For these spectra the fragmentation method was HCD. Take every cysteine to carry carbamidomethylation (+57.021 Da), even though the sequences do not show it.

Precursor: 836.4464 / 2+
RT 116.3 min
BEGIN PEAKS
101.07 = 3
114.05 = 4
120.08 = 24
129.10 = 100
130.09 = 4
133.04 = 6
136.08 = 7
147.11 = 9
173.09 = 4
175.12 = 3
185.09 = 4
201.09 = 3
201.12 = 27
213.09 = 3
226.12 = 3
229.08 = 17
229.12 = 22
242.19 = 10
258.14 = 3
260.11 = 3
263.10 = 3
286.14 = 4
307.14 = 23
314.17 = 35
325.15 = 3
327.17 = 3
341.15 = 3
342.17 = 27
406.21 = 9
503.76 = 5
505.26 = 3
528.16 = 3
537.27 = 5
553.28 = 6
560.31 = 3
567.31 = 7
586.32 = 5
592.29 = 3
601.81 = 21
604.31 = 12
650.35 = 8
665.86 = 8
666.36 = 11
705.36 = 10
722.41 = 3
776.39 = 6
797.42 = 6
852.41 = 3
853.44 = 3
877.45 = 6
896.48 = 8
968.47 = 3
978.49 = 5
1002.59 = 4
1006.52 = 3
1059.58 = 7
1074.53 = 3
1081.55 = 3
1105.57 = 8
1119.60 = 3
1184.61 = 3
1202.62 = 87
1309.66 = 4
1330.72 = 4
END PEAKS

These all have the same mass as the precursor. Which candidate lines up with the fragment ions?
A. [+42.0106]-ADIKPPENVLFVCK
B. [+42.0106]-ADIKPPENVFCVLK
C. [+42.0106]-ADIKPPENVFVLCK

Option A: [+42.0106]-ADIKPPENVLFVCK. Matching the b and y ions to the spectrum gives 19 for A, 15 for B and 16 for C.

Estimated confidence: 0.99
Annotation:
b1 114.05
imm. F 120.08
y1-H2O 129.10
y1-NH3 130.09
imm. C(cam) 133.04
y1 147.11
a2 201.09
internal DI-CO 201.12
b2 229.08
internal DI 229.12
internal IK 242.19
internal VC 260.11
y2 307.14
a3 314.17
internal PEN 341.15
b3 342.17
y3 406.21
b9^2+ 503.76
internal PPENV 537.27
y4 553.28
b10^2+ 560.31
b5 567.31
y10^2+ 601.81
internal PPENVL 650.35
y11^2+ 665.86
y5 666.36
y12^2+ 722.41
b9 1006.52
y9 1105.57
b10 1119.60
y10-H2O 1184.61
y10 1202.62
y11 1330.72